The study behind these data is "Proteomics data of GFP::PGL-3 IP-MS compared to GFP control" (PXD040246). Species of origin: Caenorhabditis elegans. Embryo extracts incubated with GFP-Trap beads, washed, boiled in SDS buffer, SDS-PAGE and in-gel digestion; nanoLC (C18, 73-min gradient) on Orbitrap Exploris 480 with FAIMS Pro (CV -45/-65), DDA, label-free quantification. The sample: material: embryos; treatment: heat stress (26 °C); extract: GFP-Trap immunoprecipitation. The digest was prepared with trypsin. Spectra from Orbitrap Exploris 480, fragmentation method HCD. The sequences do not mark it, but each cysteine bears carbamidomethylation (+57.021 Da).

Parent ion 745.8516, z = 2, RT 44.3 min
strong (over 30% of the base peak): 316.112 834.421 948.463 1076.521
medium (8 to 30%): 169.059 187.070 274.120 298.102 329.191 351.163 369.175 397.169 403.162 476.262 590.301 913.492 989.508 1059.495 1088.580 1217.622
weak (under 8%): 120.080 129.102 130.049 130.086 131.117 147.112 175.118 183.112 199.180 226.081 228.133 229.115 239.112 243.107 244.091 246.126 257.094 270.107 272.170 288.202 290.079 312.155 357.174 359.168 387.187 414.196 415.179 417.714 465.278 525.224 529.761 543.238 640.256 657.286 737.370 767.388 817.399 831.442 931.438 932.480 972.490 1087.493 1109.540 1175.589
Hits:
1) EGEVQNPFNFGPR	99%
Modified residues: none
Calculated monoisotopic mass: 1489.6950 Da
Error: -4.3 ppm
Explained intensity: 67%
Bonds covered: 11 of 12
Annotated peaks: [(175.118, "y1"), (272.170, "y2"), (329.191, "y3"), (476.262, "y4"), (590.301, "y5"), (737.370, "y6"), (834.421, "y7"), (417.714, "y7++"), (948.463, "y8"), (1076.521, "y9"), (1175.589, "y10"), (187.070, "b2"), (316.112, "b3"), (415.179, "b4"), (543.238, "b5"), (657.286, "b6"), (817.399, "y7-NH3"), (931.438, "y8-NH3"), (1059.495, "y9-NH3"), (169.059, "b2-H2O"), (298.102, "b3-H2O"), (397.169, "b4-H2O"), (525.224, "b5-H2O"), (640.256, "b6-NH3"), (387.187, "a4"), (228.133, "int VQ"), (229.115, "int EV"), (243.107, "int QN"), (357.174, "int EVQ"), (359.168, "int NPF"), (414.196, "int GEVQ"), (120.080, "imm F")]